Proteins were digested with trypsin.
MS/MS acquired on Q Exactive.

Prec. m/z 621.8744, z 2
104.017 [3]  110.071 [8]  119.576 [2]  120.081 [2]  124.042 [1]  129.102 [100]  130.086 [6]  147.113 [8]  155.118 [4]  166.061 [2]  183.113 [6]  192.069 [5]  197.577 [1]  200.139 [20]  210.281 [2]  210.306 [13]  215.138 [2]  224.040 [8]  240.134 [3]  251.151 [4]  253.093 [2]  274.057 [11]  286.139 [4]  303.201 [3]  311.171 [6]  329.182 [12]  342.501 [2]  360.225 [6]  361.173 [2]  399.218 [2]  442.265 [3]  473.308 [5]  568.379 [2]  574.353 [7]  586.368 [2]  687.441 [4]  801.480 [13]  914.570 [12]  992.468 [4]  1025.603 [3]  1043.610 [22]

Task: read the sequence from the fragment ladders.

For precursor m/z 621.8744 and charge 2+: neutral mass 1241.734 Da.

Stepping through the y ions from the C-terminus, beginning from water plus a proton (19.018):
y1 147.113: +128.095 = K
y(n) 303.201: +156.088 = a gap (could be R, or G + V, in either order)
y(n) 360.225: +57.024 = G
y(n) 473.308: +113.083 = L/I
y(n) 574.353: +101.045 = T
y(n) 687.441: +113.088 = L/I
y(n) 801.480: +114.039 = N
y(n) 914.570: +113.090 = L/I
y(n) 1043.610: +129.040 = E
Delta mass, final y ion to intact peptide (MH+): 199.13 = a gap (could be A + K, in either order)

From a start of one proton (1.007), the b ions read from the N-terminal end:
b2 200.139: +199.132 = a gap (could be A + K, in either order)
b3 329.182: +129.043 = E
b4 442.265: +113.083 = L/I

These singly charged ions give only part of the sequence: [gap 199.132]ELNLTLG[gap 156.088]K. L stands for leucine or isoleucine, which have the same mass.

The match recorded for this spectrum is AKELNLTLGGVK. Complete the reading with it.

199.132 Da is AK, whose residues add up to 199.132.
156.088 Da is GV, whose residues add up to 156.090.
Peptide mass: 1241.734 Da (calculated).

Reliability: 99%
Interpreted peaks:
129.102 y(1)-H2O
1043.610 y(10)
200.139 b(2)
801.480 y(8)
914.570 y(9)
329.182 b(3)
147.113 y(1)
574.353 y(6)
130.086 y(1)-NH3
360.225 y(4)
311.171 b(3)-H2O
183.113 b(2)-NH3
473.308 y(5)
687.441 y(7)
303.201 y(3)
1025.603 y(10)-H2O
442.265 b(4)
215.138 internal-LT